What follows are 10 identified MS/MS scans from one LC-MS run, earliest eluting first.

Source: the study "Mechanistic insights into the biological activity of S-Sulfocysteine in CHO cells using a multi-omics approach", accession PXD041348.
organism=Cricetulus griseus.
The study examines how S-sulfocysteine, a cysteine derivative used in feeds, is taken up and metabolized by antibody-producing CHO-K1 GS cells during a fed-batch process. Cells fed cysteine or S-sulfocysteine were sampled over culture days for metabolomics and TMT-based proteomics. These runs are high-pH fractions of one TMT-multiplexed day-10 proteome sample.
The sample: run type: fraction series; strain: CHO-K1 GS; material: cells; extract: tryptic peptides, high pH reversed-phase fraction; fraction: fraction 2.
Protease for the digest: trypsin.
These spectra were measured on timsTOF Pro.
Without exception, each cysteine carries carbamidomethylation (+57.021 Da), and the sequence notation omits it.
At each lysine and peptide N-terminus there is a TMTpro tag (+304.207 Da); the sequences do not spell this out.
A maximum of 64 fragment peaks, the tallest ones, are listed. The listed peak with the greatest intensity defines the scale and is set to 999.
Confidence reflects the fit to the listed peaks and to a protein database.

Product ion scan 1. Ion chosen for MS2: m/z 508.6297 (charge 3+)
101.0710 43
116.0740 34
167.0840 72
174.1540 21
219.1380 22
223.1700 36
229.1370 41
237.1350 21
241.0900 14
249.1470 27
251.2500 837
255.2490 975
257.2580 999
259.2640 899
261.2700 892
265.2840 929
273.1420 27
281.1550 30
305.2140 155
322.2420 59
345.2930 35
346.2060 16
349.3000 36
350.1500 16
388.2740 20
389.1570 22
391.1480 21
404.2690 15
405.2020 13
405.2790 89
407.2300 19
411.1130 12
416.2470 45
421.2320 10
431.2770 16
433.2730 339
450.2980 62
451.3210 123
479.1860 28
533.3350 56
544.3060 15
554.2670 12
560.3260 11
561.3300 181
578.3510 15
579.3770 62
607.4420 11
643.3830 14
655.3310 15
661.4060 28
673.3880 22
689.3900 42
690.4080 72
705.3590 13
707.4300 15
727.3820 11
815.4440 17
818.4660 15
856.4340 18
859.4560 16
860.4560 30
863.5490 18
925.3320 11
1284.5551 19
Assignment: QQQQQQK [90%]
Bond coverage: 6 of 6
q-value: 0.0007
Explained peaks: 451.3210 -> y(1); 579.3770 -> y(2); 707.4300 -> y(3); 433.2730 -> b(1); 561.3300 -> b(2); 689.3900 -> b(3); 690.4080 -> y(3)-NH3; 818.4660 -> y(4)-NH3; 544.3060 -> b(2)-NH3; 405.2790 -> a(1); 533.3350 -> a(2); 101.0710 -> immonium Q; 305.2140 -> tag ion

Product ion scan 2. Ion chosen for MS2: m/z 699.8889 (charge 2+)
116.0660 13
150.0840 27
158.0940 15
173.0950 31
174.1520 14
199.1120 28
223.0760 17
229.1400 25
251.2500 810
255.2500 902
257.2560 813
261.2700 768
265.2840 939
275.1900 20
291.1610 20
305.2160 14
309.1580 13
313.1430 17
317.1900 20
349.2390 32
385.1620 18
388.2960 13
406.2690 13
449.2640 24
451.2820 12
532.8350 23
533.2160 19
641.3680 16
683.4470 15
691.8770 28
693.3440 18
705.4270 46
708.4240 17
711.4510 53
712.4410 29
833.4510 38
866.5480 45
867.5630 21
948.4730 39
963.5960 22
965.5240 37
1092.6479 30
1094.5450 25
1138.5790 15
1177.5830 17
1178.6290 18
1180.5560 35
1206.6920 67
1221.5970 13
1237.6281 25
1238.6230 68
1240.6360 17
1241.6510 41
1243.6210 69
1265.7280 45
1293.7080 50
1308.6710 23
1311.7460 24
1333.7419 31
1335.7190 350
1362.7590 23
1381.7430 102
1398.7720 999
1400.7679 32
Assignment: EKPENSS [90%]
Bond coverage: 6 of 6
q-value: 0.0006
Explained peaks: 533.2160 -> y(5); 965.5240 -> y(6); 866.5480 -> b(2); 963.5960 -> b(3); 1092.6479 -> b(4); 1206.6920 -> b(5); 1293.7080 -> b(6); 948.4730 -> y(6)-NH3; 406.2690 -> a(1); 1265.7280 -> a(6)

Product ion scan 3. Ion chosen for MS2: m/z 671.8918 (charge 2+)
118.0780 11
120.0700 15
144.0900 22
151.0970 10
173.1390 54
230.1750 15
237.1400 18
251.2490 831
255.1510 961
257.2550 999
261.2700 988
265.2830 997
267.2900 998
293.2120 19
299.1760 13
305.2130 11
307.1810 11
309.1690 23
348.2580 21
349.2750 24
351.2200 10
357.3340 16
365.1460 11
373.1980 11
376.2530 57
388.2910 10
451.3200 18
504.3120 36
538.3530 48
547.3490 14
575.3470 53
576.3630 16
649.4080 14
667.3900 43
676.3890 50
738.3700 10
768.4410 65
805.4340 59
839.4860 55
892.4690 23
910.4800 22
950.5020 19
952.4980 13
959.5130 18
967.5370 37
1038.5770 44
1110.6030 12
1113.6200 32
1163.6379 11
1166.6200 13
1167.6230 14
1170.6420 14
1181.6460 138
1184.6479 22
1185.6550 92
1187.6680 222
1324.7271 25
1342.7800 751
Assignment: AQATESK [90%]
Bond coverage: 6 of 6
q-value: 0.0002
Protein's organism: Cricetulus griseus
Explained peaks: 451.3200 -> y(1); 538.3530 -> y(2); 667.3900 -> y(3); 768.4410 -> y(4); 839.4860 -> y(5); 967.5370 -> y(6); 376.2530 -> b(1); 504.3120 -> b(2); 575.3470 -> b(3); 676.3890 -> b(4); 805.4340 -> b(5); 892.4690 -> b(6); 950.5020 -> y(6)-NH3; 348.2580 -> a(1); 547.3490 -> a(3); 1342.7800 -> parent; 305.2130 -> tag ion

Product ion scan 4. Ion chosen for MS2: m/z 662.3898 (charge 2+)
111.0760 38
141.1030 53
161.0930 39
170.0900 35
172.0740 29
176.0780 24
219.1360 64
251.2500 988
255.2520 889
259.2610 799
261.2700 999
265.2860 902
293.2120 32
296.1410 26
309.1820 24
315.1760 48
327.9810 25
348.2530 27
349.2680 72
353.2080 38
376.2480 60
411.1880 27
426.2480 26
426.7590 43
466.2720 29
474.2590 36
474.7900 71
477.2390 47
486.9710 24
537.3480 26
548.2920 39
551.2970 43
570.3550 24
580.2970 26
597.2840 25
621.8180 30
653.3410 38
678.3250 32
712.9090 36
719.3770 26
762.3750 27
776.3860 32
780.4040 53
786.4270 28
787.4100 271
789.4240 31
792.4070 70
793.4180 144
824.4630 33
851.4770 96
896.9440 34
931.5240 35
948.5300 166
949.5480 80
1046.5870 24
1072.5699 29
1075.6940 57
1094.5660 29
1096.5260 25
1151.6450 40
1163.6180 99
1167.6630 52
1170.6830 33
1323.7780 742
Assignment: APPTDSK [90%]
Bond coverage: 4 of 6
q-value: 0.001
Explained peaks: 851.4770 -> y(5); 426.2480 -> y(5) 2+; 948.5300 -> y(6); 376.2480 -> b(1); 570.3550 -> b(3); 786.4270 -> b(5); 348.2530 -> a(1); 1323.7780 -> parent

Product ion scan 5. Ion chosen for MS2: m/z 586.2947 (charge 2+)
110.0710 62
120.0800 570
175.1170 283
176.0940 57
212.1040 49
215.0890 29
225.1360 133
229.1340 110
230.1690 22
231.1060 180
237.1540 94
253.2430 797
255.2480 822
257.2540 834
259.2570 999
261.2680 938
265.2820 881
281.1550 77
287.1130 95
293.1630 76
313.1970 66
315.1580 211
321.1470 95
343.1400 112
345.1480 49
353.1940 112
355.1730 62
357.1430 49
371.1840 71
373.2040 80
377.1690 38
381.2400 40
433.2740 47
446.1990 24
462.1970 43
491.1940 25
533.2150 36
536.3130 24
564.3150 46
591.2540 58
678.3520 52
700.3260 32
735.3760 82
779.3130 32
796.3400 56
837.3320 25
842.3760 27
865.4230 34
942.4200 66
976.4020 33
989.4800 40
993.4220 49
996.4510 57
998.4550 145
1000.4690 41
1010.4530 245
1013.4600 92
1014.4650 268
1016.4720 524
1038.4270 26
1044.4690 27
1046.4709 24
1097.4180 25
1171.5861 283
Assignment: AGMNGFDR [90%]
Bond coverage: 6 of 7
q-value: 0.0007
Explained peaks: 175.1170 -> y(1); 796.3400 -> y(7); 433.2740 -> b(2); 564.3150 -> b(3); 678.3520 -> b(4); 735.3760 -> b(5); 591.2540 -> y(5)-NH3; 779.3130 -> y(7)-NH3; 865.4230 -> b(6)-NH3; 536.3130 -> a(3); 1171.5861 -> parent; 120.0800 -> immonium F

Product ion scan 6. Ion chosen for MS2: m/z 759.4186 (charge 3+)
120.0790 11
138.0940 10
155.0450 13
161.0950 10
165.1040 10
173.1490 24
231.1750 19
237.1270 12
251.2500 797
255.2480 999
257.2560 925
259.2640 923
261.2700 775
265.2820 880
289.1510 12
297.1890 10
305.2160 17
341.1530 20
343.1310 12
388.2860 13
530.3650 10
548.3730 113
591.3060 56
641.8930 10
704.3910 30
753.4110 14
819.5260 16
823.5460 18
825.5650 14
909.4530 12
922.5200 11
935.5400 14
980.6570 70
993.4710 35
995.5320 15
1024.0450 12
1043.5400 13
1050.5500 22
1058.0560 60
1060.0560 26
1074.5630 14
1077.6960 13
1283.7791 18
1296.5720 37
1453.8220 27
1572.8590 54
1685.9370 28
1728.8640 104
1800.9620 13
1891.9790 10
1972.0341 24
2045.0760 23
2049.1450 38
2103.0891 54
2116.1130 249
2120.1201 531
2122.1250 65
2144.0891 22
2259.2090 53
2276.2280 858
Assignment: NGDICETSDKPK [90%]
Bond coverage: 6 of 11
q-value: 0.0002
Explained peaks: 548.3730 -> y(2); 1283.7791 -> y(6); 1572.8590 -> y(8); 1685.9370 -> y(9); 1800.9620 -> y(10); 591.3060 -> b(3); 704.3910 -> b(4); 993.4710 -> b(6); 1296.5720 -> b(9); 1728.8640 -> b(10); 530.3650 -> y(2)-H2O; 1077.6960 -> y(4)-H2O; 753.4110 -> parent-H2O 3+; 2276.2280 -> parent; 305.2160 -> tag ion

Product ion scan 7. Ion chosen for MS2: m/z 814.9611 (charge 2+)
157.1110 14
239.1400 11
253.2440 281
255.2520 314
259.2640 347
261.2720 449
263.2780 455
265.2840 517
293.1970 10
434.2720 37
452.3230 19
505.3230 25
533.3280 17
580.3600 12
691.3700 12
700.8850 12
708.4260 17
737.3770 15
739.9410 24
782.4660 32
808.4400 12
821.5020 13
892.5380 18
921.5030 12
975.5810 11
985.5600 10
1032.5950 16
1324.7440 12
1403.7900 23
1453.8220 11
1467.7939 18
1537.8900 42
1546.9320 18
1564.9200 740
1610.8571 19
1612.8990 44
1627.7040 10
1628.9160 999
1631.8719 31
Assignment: EVGM(ox)ALQEK [90%]
Bond coverage: 5 of 8
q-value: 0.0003
Protein's organism: Cricetulus griseus
Explained peaks: 580.3600 -> y(2); 708.4260 -> y(3); 821.5020 -> y(4); 892.5380 -> y(5); 533.3280 -> b(2); 737.3770 -> b(4); 921.5030 -> b(6); 975.5810 -> y(6)-CH4SO; 1032.5950 -> y(7)-CH4SO; 985.5600 -> b(7)-CH4SO; 505.3230 -> a(2); 1628.9160 -> parent

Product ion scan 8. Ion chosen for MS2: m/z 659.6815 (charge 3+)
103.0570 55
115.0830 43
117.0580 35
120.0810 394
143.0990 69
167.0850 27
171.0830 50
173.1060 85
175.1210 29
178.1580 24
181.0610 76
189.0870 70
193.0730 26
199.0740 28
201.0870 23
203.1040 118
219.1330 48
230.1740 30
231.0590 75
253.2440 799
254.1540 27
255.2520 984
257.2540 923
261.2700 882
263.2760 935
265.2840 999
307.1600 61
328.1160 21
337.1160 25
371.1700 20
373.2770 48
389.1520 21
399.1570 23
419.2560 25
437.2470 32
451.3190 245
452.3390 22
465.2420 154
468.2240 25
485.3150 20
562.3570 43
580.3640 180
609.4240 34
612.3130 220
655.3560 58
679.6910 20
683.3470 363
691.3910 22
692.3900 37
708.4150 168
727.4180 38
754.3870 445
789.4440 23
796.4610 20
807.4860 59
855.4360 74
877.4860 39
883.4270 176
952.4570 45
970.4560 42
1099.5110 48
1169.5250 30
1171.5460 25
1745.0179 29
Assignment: CFAAESEAVQEK [99%]
Bond coverage: 11 of 11
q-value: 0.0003
Protein's organism: Cricetulus griseus
Explained peaks: 451.3190 -> y(1); 580.3640 -> y(2); 708.4150 -> y(3); 807.4860 -> y(4); 465.2420 -> b(1); 612.3130 -> b(2); 683.3470 -> b(3); 754.3870 -> b(4); 883.4270 -> b(5); 970.4560 -> b(6); 1099.5110 -> b(7); 562.3570 -> y(2)-H2O; 691.3910 -> y(3)-NH3; 952.4570 -> b(6)-H2O; 437.2470 -> a(1); 655.3560 -> a(3); 855.4360 -> a(5); 120.0810 -> immonium F

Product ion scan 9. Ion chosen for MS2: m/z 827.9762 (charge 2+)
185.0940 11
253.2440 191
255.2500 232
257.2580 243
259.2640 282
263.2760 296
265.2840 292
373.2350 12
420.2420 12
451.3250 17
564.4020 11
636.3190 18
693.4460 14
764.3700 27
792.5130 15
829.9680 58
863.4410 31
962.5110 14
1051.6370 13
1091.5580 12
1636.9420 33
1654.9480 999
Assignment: DSEQVVELK [90%]
Bond coverage: 7 of 8
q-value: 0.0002
Explained peaks: 451.3250 -> y(1); 564.4020 -> y(2); 693.4460 -> y(3); 792.5130 -> y(4); 420.2420 -> b(1); 636.3190 -> b(3); 764.3700 -> b(4); 863.4410 -> b(5); 962.5110 -> b(6); 1091.5580 -> b(7); 1654.9480 -> parent

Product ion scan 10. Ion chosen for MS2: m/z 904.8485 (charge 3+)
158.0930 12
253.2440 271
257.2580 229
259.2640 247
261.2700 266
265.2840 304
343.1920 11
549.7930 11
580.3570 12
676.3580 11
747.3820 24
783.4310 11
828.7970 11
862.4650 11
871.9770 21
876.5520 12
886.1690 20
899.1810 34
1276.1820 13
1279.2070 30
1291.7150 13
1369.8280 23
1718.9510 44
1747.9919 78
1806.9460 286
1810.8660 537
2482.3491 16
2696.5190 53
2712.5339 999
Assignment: ENQALQQNLEVEKEK [90%]
Bond coverage: 4 of 14
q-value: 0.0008
Explained peaks: 580.3570 -> y(2); 1369.8280 -> y(6); 676.3580 -> b(3); 747.3820 -> b(4); 899.1810 -> parent-NH3 3+; 2712.5339 -> parent